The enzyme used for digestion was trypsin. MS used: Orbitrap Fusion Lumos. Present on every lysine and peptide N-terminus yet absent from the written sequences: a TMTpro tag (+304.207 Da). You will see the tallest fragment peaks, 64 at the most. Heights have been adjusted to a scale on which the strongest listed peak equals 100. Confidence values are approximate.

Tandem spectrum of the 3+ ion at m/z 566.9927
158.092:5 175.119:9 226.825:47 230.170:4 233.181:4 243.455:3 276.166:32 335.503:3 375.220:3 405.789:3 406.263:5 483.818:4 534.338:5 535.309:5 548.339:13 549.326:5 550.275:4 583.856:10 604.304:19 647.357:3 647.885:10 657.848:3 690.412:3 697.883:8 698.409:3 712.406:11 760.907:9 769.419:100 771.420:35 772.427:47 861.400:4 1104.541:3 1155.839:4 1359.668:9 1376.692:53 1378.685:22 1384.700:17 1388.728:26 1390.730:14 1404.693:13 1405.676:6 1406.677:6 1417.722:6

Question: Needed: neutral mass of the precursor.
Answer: 1697.956 Da, obtained as 3 × (m/z − 1.00728).

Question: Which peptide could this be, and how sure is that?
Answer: TKQEAQETR - 99%

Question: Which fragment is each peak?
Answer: 158.092: y1-NH3; 175.119: y1; 276.166: y2; 406.263: b1; 483.818: b3²⁺; 548.339: b4²⁺; 583.856: b5²⁺; 604.304: y5; 647.357: y8²⁺; 647.885: b6²⁺; 690.412: int(KQE); 712.406: b7²⁺; 861.400: y7

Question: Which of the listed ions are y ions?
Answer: y1, y2, y5, y7 and y8.